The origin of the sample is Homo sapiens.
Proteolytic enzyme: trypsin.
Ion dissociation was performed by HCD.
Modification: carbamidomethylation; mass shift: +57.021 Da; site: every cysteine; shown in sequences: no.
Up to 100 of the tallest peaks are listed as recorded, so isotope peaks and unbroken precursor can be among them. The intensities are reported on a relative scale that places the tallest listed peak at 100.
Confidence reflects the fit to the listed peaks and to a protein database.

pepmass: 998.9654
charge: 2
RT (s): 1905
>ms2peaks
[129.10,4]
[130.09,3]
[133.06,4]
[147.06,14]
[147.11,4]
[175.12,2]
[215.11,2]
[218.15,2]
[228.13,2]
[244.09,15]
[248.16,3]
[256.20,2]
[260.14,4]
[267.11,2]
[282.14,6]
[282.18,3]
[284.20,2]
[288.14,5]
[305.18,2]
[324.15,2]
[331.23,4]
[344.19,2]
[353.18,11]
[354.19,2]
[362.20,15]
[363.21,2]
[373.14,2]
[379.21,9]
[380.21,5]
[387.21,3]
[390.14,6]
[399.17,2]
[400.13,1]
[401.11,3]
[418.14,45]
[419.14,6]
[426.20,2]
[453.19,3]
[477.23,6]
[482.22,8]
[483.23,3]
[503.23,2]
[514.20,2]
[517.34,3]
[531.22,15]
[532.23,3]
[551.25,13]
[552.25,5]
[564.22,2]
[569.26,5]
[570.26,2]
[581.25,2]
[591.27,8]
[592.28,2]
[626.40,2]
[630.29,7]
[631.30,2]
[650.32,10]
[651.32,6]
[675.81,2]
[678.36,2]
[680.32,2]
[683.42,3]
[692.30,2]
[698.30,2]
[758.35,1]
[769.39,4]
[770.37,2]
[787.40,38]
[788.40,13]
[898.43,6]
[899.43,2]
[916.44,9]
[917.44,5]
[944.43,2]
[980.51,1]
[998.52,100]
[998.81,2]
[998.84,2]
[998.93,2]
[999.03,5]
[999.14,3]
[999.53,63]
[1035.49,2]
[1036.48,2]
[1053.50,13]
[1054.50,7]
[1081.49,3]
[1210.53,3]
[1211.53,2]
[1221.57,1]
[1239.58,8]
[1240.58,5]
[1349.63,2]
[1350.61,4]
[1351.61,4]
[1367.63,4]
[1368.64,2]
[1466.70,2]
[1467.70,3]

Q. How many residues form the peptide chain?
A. It has 17 residues.

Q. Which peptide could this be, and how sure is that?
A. [Carbamyl]-DQMLVQWHEPVNDGGTK
Assignment confidence: 99%

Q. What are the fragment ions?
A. 129.10 (y1-H2O); 130.09 (y1-NH3); 147.11 (y1); 228.13 (int VQ); 248.16 (y2); 267.11 (int HE); 305.18 (y3); 324.15 (int WH); 344.19 (y4-H2O); 362.20 (y4); 363.21 (y4 iso1); 390.14 (a3); 400.13 (b3-H2O); 401.11 (b3-NH3); 418.14 (b3); 419.14 (b3 iso1); 426.20 (int PVND); 453.19 (int WHE); 477.23 (y5); 503.23 (a4); 514.20 (b4-NH3); 531.22 (b4); 532.23 (b4 iso1); 581.25 (int QWHE); 591.27 (y6); 592.28 (y6 iso1); 630.29 (b5); 631.30 (b5 iso1); 675.81 (y12-NH3 2+); 758.35 (b6); 769.39 (y8-H2O); 770.37 (y8-NH3); 787.40 (y8); 788.40 (y8 iso1); 898.43 (y9-H2O); 899.43 (y9-H2O iso1); 916.44 (y9); 917.44 (y9 iso1); 944.43 (b7); 1035.49 (y10-H2O); 1036.48 (y10-NH3); 1053.50 (y10); 1054.50 (y10 iso1); 1081.49 (b8); 1210.53 (b9); 1211.53 (b9 iso1); 1221.57 (y11-H2O); 1239.58 (y11); 1240.58 (y11 iso1); 1349.63 (y12-H2O); 1350.61 (y12-NH3); 1351.61 (y12-NH3 iso1); 1367.63 (y12); 1368.64 (y12 iso1); 1466.70 (y13); 1467.70 (y13 iso1)